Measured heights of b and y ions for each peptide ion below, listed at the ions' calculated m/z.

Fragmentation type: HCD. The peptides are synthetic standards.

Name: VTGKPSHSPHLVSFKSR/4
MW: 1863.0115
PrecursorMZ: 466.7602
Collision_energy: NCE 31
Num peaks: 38
175.119 11 y1
201.123 22 b2
242.150 3 b5++
258.145 2 b3
262.151 9 y2
269.161 5 y4++
312.677 5 y5++
325.191 4 y8+++
354.195 4 b7++
357.542 7 y9+++
362.211 5 y6++
381.209 2 b11+++
390.246 8 y3
397.711 4 b8++
418.753 6 y7++
432.239 5 y11+++
446.238 2 b9++
461.249 6 y12+++
487.283 22 y8++
492.265 4 b14+++
493.600 35 y13+++
514.767 17 b10++
535.809 19 y9++
537.314 11 y4
555.306 20 y15+++
571.309 11 b11++
579.325 13 y10++
588.988 60 y16+++
624.346 49 y5
647.854 12 y11++
691.370 12 y12++
723.415 34 y6
739.897 100 y13++
794.416 2 b8
836.499 17 y7
973.558 4 y8
1070.611 13 y9
1157.643 4 y10

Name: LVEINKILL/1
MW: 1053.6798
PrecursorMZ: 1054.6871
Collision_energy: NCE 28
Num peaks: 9
213.160 6 b2
342.202 24 b3
455.286 12 b4
486.365 11 y4
569.329 10 b5
600.408 8 y5
697.424 23 b6
810.508 100 b7
923.592 41 b8

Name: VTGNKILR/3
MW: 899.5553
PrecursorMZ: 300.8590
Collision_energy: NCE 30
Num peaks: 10
175.119 100 y1
201.123 5 b2
265.195 11 y4++
288.203 80 y2
322.216 11 y5++
350.727 24 y6++
401.287 82 y3
529.382 57 y4
643.425 28 y5
700.446 21 y6

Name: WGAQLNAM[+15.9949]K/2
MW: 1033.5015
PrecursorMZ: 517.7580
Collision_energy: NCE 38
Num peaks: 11
147.113 100 y1
244.108 74 b2
294.148 60 y2
315.145 44 b3
365.185 53 y3
479.228 55 y4
556.288 17 b5
592.312 40 y5
720.371 9 y6
791.408 14 y7
848.429 40 y8

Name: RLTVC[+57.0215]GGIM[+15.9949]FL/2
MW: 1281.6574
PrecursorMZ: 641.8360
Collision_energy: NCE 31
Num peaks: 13
132.102 13 y1
279.170 56 y2
372.695 12 b7++
426.206 13 y3
429.237 12 b8++
470.309 12 b4
502.754 13 b9++
630.339 21 b5
687.361 15 b6
744.382 57 b7
857.466 100 b8
1004.502 93 b9
1151.570 10 b10

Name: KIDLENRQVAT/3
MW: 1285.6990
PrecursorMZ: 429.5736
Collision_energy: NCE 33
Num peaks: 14
120.066 100 y1
191.103 14 y2
242.186 8 b2
300.174 1 b5++
357.213 18 b3
418.230 11 y4
435.246 27 b7++
470.297 17 b4
499.275 95 b8++
548.809 30 b9++
584.328 7 b10++
599.340 5 b5
688.374 2 y6
997.543 3 b8

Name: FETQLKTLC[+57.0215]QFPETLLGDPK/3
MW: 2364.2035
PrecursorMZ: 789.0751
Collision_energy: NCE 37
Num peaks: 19
147.113 10 y1
244.166 100 y2
277.118 34 b2
378.166 6 b3
416.214 12 y4
485.266 3 y9++
506.225 4 b4
529.298 11 y5
619.309 7 b5
642.382 5 y6
743.430 10 y7
747.404 2 b6
848.451 5 b7
872.472 6 y8
961.535 4 b8
969.525 32 y9
1116.594 3 y10
1121.566 2 b9
1249.625 2 b10

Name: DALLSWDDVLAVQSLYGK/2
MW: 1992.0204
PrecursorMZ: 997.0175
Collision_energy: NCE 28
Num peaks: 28
147.113 2 y1
187.071 21 b2
204.134 19 y2
300.155 100 b3
367.198 23 y3
413.239 27 b4
480.282 7 y4
500.271 21 b5
567.314 23 y5
686.351 4 b6
695.372 38 y6
747.385 3 y13++
794.441 31 y7
801.378 3 b7
847.443 3 y15++
865.478 54 y8
916.405 5 b8
978.562 48 y9
1015.473 11 b9
1077.630 12 y10
1128.557 5 b10
1192.657 20 y11
1199.594 6 b11
1298.663 3 b12
1307.684 39 y12
1493.763 24 y13
1580.796 36 y14
1693.880 4 y15